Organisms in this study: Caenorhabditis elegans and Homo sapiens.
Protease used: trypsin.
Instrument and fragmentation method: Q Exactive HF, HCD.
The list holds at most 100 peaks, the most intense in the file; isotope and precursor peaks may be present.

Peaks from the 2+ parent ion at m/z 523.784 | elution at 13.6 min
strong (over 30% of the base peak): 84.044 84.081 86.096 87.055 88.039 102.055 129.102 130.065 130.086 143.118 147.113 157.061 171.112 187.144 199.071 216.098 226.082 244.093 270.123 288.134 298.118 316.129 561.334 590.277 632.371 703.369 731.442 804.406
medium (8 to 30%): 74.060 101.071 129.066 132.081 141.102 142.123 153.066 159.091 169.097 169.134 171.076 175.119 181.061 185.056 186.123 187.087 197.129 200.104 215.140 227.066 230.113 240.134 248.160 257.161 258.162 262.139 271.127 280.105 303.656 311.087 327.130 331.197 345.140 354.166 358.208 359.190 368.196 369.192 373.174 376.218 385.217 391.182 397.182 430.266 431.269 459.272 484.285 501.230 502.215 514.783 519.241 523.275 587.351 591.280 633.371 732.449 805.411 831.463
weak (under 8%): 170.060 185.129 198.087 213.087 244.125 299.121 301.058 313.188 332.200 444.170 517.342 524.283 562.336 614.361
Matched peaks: 147.113 is y1 +K, 248.160 is y2 +T, 376.218 is y3 +Q, 561.334 is y4 +K[Carbamidomethyl], 632.371 is y5 +A, 731.442 is y6 +V, 316.129 is b2 +EW, 129.102 is y1-H2O, 130.086 is y1-NH3, 358.208 is y3-H2O, 359.190 is y3-NH3, 614.361 is y5-H2O, 298.118 is b2-H2O, 397.182 is b3-H2O, 102.055 is a1, 288.134 is a2, 514.783 is parent-H2O++, 385.217 is AK[Carbamidomethyl]Q internal, 484.285 is VAK[Carbamidomethyl]Q internal, 74.060 is T immonium, 84.044 is E-H2O immonium, 84.081 is K-NH3 immonium, 101.071 is Q immonium, 159.091 is W immonium, 299.121 is b2-H2O M+1, 562.336 is y4 M+1, 633.371 is y5 M+1, 732.449 is y6 M+1
Candidate peptides:
1. EWVAK[Carbamidomethyl]QTK	probable, 90%
PTMs: carbamidomethylation on K5 | Calculated monoisotopic mass: 1045.5556 Da | Backbone bonds with an ion: 6 of 7 | Species: Homo sapiens | Measured neutral mass: 1045.553 Da | Residues whose order the peaks leave open: E1-W2